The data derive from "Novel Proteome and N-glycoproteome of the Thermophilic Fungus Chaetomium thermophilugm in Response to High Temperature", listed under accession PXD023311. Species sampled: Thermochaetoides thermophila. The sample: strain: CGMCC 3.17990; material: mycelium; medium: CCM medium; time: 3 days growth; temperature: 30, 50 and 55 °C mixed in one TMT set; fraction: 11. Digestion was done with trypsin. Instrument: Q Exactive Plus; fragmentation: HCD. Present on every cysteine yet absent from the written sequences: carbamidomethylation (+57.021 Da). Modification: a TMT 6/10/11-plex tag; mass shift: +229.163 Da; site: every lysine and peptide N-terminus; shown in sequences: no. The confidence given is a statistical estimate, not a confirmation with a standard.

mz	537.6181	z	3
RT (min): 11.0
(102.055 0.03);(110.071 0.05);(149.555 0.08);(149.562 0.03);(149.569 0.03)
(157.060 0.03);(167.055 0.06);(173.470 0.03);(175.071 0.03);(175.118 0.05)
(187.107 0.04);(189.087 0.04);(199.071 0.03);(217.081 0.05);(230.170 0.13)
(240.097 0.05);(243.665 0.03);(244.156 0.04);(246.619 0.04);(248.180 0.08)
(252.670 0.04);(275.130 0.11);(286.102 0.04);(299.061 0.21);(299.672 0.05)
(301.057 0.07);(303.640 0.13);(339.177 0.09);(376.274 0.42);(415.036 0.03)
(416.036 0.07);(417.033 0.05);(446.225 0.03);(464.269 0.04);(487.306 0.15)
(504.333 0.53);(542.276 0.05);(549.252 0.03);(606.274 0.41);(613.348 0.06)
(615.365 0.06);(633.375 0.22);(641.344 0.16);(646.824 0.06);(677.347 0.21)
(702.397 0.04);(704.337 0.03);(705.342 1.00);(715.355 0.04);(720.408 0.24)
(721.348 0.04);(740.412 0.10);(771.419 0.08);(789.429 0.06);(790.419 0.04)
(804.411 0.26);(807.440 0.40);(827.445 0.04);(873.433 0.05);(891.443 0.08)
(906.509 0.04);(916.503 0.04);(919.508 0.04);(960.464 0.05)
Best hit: DM(ox)GGVVSSEQK (prob. 99%)
Modified residues: oxidation on M2; Chemical formula: C61[13C]8H117N15[15N]2O24S; Calculated mass: 1609.8387 Da; Precursor mass error: -3.9 ppm; Matched intensity: 73%; Bond coverage: 8 of 10; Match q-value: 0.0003; Protein's organism: Chaetomium thermophilum
Annotated peaks: 705.342 b5; 504.333 y2; 376.274 y1; 606.274 b4; 807.440 y5; 804.411 b6; 720.408 y4; 633.375 y3; 677.347 a5; 641.344 b5-CH4SO; 487.306 y2-NH3; 230.170 whole tag; 740.412 b6-CH4SO; 891.443 b7; 615.365 y3-H2O; 789.429 y5-H2O; 542.276 b4-CH4SO; 960.464 b8-H2O; 873.433 b7-H2O; 217.081 int. SE; 189.087 int. SE-CO; 906.509 y6; 827.445 b7-CH4SO; 244.156 y2-NH3++; 702.397 y4-H2O; 187.107 int. VS; 252.670 y2++; 790.419 y5-NH3; 157.060 int. SS-H2O; 549.252 b3; 102.055 immonium E; 175.071 int. SS; 199.071 int. SE-H2O